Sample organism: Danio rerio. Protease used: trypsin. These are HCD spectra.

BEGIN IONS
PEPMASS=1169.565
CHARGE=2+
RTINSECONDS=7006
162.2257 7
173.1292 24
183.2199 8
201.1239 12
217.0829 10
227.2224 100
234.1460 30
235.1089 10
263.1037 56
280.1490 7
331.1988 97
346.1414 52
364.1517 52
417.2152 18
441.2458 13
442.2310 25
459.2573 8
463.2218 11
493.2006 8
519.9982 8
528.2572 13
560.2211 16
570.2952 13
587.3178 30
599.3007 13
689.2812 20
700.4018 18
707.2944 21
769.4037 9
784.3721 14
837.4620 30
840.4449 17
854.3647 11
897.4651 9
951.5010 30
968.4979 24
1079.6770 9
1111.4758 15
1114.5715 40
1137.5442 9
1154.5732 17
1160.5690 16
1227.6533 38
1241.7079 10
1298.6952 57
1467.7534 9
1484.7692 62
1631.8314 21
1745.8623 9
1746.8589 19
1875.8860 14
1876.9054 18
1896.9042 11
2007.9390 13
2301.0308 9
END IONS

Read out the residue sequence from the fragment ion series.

At charge 2+, a precursor m/z of 1169.565 gives a neutral mass of 2337.115 Da.

The y ladder begins at 19.018 (water plus a proton) and is read from the C-terminus:
y2 234.1460: +215.1282 = a gap consistent with K + S
y3 331.1988: +97.0528 = P
y4 459.2573: +128.0585 = Q
y5 587.3178: +128.0605 = Q
y6 700.4018: +113.0840 = L/I
y7 837.4620: +137.0602 = H
y8 951.5010: +114.0390 = N
y9 1114.5715: +163.0705 = Y
y10 1227.6533: +113.0818 = L/I
y11 1298.6952: +71.0419 = A
y12 1484.7692: +186.0740 = W
y13 1631.8314: +147.0622 = F
y14 1746.8589: +115.0275 = D
Delta (MH+ - last y): 591.26 = a stretch that the mass alone does not identify

Reading from the N-terminal end, the b series starts at a proton (1.007):
b2 263.1037: +262.0964 = a gap consistent with D + F, or M + M
b3 364.1517: +101.0480 = T
b4 463.2218: +99.0701 = V
b6 707.2944: +244.0726 = a gap consistent with D + E, or M(+15.99) + P
b7 854.3647: +147.0703 = F
b9 1111.4758: +257.1111 = a gap consistent with A + W, or E + Q
b(n) 2007.9390: +896.4632 = a stretch that the mass alone does not identify
From the last b ion to the whole peptide (MH+ - H2O): 312.17 = a stretch that the mass alone does not identify

The complement of y 1746.8589 lies 129.05 from b 463.2218: E

Together the steps give <gap 262.0964>TVEDFWALYNHLQQP<gap 215.1282>, with each open stretch written as its mass. L stands for leucine or isoleucine, which have the same mass.

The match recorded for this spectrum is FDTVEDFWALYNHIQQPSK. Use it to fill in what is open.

Gap 262.0964 -> FD (262.095)
Gap 215.1282 -> SK (215.127)
Whole peptide: calculated 2337.107 Da, measured 2337.115.

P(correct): 99%
Explained peaks:
173.1292,int TV-CO
201.1239,int TV
217.0829,int DT
234.1460,y2
235.1089,a2
263.1037,b2
331.1988,y3
346.1414,b3-H2O
364.1517,b3
441.2458,y4-H2O
442.2310,y4-NH3
459.2573,y4
463.2218,b4
528.2572,int LYNH
570.2952,y5-NH3
587.3178,y5
689.2812,b6-H2O
700.4018,y6
707.2944,b6
837.4620,y7
854.3647,b7
951.5010,y8
1111.4758,b9
1114.5715,y9
1160.5690,precursor-H2O(2+)
1227.6533,y10
1298.6952,y11
1467.7534,y12-NH3
1484.7692,y12
1631.8314,y13
1746.8589,y14
2007.9390,b16